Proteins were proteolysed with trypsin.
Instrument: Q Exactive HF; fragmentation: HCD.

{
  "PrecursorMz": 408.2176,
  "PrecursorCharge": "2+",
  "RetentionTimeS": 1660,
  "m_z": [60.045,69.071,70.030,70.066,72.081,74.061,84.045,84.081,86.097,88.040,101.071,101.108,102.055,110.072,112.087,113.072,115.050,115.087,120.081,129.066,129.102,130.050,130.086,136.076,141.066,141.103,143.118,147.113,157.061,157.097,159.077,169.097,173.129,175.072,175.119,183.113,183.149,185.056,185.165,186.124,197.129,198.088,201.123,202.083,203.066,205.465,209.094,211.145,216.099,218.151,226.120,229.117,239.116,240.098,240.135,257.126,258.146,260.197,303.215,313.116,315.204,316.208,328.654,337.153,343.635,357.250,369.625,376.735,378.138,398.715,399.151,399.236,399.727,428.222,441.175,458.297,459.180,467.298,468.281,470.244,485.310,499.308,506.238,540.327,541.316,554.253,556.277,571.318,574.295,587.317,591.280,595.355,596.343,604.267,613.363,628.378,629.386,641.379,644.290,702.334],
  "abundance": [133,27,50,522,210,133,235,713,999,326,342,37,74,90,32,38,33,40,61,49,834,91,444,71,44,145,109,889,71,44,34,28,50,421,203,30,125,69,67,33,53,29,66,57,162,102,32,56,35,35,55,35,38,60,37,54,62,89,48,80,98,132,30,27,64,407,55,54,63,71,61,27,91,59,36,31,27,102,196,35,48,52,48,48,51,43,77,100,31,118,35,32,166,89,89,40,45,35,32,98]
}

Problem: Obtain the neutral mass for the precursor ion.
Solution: 814.421 Da, calculated as (m/z − 1.00728) × 2.

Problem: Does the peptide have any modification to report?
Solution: No, none to report.

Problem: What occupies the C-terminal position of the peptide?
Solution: K (lysine).

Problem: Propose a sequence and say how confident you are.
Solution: DSQQPIK
How sure: 0.95
Also possible: none close

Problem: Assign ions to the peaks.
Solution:
86.097,immonium L/I
147.113,y1
129.102,y1-H2O
84.081,immonium K-NH3
70.066,immonium P
130.086,y1-NH3
175.072,a2
357.250,y3
101.071,immonium Q
88.040,a1
84.045,immonium Q-NH3
468.281,y4-NH3
596.343,y5-NH3
203.066,b2
60.045,immonium S
183.149,int(PI-CO)
467.298,y4-H2O
260.197,y2
613.363,y5
313.116,b3-H2O
185.056,b2-H2O
211.145,int(PI)
226.120,int(QP)
257.126,int(QQ)
485.310,y4
101.108,immonium K
441.175,b4-H2O
216.099,int(SQ)
198.088,int(SQ-H2O)
459.180,b4